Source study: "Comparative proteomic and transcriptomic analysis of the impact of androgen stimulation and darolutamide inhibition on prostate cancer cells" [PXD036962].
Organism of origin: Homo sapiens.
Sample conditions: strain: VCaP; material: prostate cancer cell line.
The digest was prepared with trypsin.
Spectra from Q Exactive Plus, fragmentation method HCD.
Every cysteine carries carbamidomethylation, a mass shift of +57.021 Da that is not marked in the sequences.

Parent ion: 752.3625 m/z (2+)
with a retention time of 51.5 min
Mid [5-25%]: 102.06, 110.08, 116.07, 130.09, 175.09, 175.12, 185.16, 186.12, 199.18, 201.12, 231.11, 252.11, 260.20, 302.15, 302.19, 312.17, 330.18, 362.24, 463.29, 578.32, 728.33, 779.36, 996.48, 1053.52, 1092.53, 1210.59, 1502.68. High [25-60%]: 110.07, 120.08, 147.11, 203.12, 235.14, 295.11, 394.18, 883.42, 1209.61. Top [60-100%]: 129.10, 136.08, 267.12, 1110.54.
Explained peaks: 147.11 (y1) | 362.24 (y3) | 463.29 (y4) | 578.32 (y5) | 883.42 (y7) | 1053.52 (y9) | 1110.54 (y10) | 1209.61 (y11) | 295.11 (b2) | 394.18 (b3) | 129.10 (y1-H2O) | 130.09 (y1-NH3) | 779.36 (y6-NH3) | 1092.53 (y10-H2O) | 231.11 (b2-CH4SO) | 330.18 (b3-CH4SO) | 267.12 (a2) | 201.12 (internal-LS) | 120.08 (F immonium)
Assignment: M(ox)FVGGLSW(diox)DTSKK
ID confidence: 90%
PTMs: oxidation on M1 and dioxidation on W8
Elemental formula: C66H102N16O22S
Monoisotopic mass: 1502.7075 Da
Bond coverage: 8 of 12
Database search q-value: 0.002
From protein: Heterogeneous nuclear ribonucleoprotein A/B (HNRNPAB, Q99729)
Order not fixed by the main ion series: M1-F2, G5-L6, S7-W8, S11-K12